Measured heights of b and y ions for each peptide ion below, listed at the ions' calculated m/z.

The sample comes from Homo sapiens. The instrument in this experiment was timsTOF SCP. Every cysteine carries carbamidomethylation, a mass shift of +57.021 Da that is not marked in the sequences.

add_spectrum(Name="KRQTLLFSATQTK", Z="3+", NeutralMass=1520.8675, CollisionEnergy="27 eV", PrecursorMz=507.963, mz_values=[248.160, 376.219, 391.706, 444.277, 477.267, 487.793, 514.310, 548.304, 627.394, 635.336, 688.388, 740.478, 782.404, 887.546, 895.488], intensity_values=[28.0, 4.8, 37.6, 69.9, 100.0, 51.1, 48.9, 16.1, 33.3, 42.5, 10.8, 40.3, 48.4, 40.3, 34.9], label=["y2", "y3", "y7(2+)", "b7(2+)", "y4", "b8(2+)", "b4", "y5", "b5", "y6", "b12(2+)", "b6", "y7", "b7", "y8"])

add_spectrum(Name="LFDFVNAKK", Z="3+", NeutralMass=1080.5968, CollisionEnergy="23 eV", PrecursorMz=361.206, mz_values=[346.245, 376.187, 460.288, 484.764, 559.356, 706.425, 821.452], intensity_values=[50.9, 40.4, 39.7, 100.0, 49.7, 17.4, 41.0], label=["y3", "b3", "y4", "y8(2+)", "y5", "y6", "y7"])

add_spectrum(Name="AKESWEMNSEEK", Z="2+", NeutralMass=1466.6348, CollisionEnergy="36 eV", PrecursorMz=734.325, mz_values=[276.155, 329.182, 416.214, 492.230, 602.293, 606.273, 731.336, 737.313, 862.376, 866.356, 1052.435, 1063.451, 1139.467, 1192.494, 1268.510], intensity_values=[95.1, 65.6, 98.3, 56.5, 50.0, 31.2, 58.2, 68.8, 28.7, 52.4, 82.8, 42.6, 100.0, 42.6, 41.8], label=["y2", "b3", "b4", "y4", "b5", "y5", "b6", "y6", "b7", "y7", "y8", "b9", "y9", "b10", "y10"])

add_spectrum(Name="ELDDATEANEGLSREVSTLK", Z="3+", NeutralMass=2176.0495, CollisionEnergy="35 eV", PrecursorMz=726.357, mz_values=[243.134, 358.161, 361.245, 448.277, 473.188, 516.806, 545.317, 547.345, 645.273, 666.859, 702.378, 766.899, 817.423, 852.942, 910.455, 919.521, 959.437, 967.969, 1088.438], intensity_values=[29.9, 40.5, 29.9, 29.9, 23.0, 37.2, 36.9, 14.2, 16.9, 25.7, 32.0, 35.0, 100.0, 36.9, 27.8, 28.7, 12.1, 33.5, 16.0], label=["b2", "b3", "y3", "y4", "b4", "y9(2+)", "y10(2+)", "y5", "b6", "y12(2+)", "y13(2+)", "y14(2+)", "y15(2+)", "y16(2+)", "y17(2+)", "y8", "b18(2+)", "y18(2+)", "b10"])